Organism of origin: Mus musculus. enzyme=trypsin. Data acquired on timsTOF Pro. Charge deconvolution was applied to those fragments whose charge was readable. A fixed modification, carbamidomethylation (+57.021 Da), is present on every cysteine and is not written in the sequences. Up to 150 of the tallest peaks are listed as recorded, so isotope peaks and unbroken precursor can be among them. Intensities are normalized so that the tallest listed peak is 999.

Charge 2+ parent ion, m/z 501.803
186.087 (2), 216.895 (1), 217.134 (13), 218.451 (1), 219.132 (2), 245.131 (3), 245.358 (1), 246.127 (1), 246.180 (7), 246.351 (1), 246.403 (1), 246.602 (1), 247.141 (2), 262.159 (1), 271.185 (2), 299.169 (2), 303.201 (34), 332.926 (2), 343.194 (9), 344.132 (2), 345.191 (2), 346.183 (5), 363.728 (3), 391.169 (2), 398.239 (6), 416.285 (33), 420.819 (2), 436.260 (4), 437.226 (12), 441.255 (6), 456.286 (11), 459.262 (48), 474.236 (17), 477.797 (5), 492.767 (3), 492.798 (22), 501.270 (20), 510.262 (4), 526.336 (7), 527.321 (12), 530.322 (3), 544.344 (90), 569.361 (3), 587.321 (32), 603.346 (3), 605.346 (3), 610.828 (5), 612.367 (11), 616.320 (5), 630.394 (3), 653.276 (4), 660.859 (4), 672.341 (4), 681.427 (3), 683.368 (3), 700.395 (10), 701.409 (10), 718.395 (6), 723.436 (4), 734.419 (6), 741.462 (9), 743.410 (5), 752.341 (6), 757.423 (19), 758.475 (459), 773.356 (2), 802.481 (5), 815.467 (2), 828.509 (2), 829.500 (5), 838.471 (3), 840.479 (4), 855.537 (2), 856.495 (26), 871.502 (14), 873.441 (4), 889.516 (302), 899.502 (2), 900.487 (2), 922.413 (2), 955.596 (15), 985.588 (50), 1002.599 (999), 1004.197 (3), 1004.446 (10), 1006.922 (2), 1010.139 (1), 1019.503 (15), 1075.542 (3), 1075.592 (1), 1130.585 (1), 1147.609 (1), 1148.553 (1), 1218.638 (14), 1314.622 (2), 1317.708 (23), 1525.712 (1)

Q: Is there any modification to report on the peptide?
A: Yes, list hydroxyisobutyrylation on K3.

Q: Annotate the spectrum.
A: y2 +VK 246.180, y3 +G 303.201, y4 +I 416.285, y5 +Q 544.344, y6 +K[hydroxyisobutyryl] 758.475, y7 +M 889.516, b2 +LM 245.131, b3 +K[hydroxyisobutyryl] 459.262, b4 +Q 587.321, b6 +IG 757.423, b7 +V 856.495, y5-NH3 527.321, b3-H2O 441.255, a2 217.134, p-H2O(2+) 492.798, p 1002.599, internal QIG 299.169, internal QIGV 398.239, internal MK[hydroxyisobutyryl]Q 474.236

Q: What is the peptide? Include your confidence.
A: LMK[hydroxyisobutyryl]QIGVK
Posterior probability: 90%
Not ruled out: none in contention

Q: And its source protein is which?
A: Outer mitochondrial transmembrane helix translocase (Atad1, Q9D5T0), residues 58 to 65.